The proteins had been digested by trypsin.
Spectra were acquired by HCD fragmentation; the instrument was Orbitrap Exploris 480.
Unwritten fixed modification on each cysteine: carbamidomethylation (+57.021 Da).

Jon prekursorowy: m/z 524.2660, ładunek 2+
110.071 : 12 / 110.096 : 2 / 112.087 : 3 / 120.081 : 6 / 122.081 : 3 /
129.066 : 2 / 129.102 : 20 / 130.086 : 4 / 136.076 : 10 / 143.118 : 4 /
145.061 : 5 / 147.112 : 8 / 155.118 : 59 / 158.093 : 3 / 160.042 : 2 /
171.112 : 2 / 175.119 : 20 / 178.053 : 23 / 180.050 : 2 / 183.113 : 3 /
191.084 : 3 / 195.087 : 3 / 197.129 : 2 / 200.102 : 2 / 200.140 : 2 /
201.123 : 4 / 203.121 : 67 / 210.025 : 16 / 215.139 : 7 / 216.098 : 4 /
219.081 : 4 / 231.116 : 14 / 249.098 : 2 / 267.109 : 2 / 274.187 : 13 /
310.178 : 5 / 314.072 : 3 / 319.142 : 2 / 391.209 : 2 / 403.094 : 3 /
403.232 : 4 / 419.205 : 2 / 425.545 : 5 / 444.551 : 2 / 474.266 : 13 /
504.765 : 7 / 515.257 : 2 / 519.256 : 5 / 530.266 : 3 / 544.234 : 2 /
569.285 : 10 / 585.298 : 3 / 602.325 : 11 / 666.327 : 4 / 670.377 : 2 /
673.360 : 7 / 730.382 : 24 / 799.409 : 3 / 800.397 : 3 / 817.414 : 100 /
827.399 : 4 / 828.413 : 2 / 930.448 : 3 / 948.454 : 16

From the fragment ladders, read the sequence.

Precursor m/z = 524.2660, charge = 2+, neutral mass = 1046.517 Da.

Start at 19.018 (water plus a proton) and follow the y series from the C-terminus:
y1 175.119: +156.101 = R
y2 274.187: +99.068 = V
y3 403.232: +129.045 = E
y4 474.266: +71.034 = A
y5 602.325: +128.059 = Q
y6 673.360: +71.035 = A
y7 730.382: +57.022 = G
y8 817.414: +87.032 = S
y9 948.454: +131.040 = M
Going from the last y ion to the whole peptide (MH+): 99.07 = V

Calculated mass 1046.518 Da; matched peptide VMSGAQAEVR.

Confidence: 0.99
Ions assigned: {"y1 +R": 175.119, "y2 +V": 274.187, "y3 +E": 403.232, "y4 +A": 474.266, "y5 +Q": 602.325, "y6 +A": 673.360, "y7 +G": 730.382, "y8 +S": 817.414, "y9 +M": 948.454, "b2 +VM": 231.116, "y1-17": 158.093, "y5-17": 585.298, "y8-18": 799.409, "y9-18": 930.448, "a2": 203.121, "prec-18^2": 515.257, "internal GA": 129.066, "internal SG": 145.061, "internal MS-28": 191.084, "internal AQ": 200.102, "internal SGA": 216.098, "internal MS": 219.081, "imm. R-17": 112.087}